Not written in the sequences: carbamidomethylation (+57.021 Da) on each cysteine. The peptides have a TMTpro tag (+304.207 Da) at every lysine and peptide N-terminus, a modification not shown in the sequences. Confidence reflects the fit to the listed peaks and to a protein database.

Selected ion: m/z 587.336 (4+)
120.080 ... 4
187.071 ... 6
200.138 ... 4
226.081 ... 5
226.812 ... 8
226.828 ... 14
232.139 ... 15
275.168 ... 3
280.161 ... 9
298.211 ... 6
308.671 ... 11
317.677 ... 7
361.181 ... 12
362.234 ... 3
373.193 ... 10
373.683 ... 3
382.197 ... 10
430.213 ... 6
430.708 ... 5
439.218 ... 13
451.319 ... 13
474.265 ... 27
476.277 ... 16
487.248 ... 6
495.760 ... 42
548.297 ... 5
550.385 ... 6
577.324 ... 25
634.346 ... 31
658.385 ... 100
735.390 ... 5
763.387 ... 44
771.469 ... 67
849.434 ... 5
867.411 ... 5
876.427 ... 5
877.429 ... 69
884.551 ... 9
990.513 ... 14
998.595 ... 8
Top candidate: AGDYSSFVVADIPGLVK
Assignment confidence: 60%
Measured neutral mass: 2345.315 Da
Fragment ions: imm F 120.080, y1 451.319, b3 548.297, y2 550.385, b6-H2O 867.411

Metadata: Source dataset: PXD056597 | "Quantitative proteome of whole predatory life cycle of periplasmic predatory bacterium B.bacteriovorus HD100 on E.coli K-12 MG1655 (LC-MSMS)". The sample comes from Bdellovibrio bacteriovorus HD100. Sample details: strain: HD100 and K-12 MG1655; material: cell pellet; genotype: wild type; medium: Ca/HEPES buffer. The digesting enzyme was trypsin. Source instrument: Orbitrap Fusion Lumos.